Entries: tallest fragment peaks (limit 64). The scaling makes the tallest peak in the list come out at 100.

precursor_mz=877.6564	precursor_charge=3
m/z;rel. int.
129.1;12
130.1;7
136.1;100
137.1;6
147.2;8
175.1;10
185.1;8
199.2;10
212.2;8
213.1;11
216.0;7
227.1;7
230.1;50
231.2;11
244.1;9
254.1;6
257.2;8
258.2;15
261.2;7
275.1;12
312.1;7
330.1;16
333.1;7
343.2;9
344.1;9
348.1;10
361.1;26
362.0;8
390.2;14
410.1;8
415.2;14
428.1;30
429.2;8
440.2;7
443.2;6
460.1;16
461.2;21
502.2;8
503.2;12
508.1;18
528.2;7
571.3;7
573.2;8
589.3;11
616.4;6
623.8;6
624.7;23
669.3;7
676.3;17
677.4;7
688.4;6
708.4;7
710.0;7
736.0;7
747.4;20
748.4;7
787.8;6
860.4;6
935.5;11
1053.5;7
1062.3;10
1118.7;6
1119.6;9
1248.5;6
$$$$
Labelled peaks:
147.2,y1 +K
275.1,y2 +Q
390.2,y3 +D
461.2,y4 +A
589.3,y5 +Q
676.3,y6 +S
747.4,y7 +A
935.5,y9 +GM
230.1,b2 +DN
361.1,b3 +M
460.1,b4 +V
573.2,b5 +L
624.7,b11++
257.2,y2-H2O
258.2,y2-NH3
571.3,y5-H2O
212.2,b2-H2O
213.1,b2-NH3
343.2,b3-H2O
669.3,b6-NH3
333.1,a3
129.1,y1-H2O or y2-H2O++
362.0,b3 M+1
677.4,y6 M+1
748.4,y7 M+1
Assignment: DNMVLIDSDDES(ph)DS(ph)GMASQADQK
P(correct): 0.80
Could also be: DNMVLIDS(ph)DDESDS(ph)GMASQADQK (prob. 0.10)
Species: Mus musculus; Neutral mass: 2629.947 Da

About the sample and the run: The origin of the sample is Mus musculus. The instrument in this experiment was Orbitrap Fusion Lumos. Expect fragment mass errors of up to 0.5 m/z.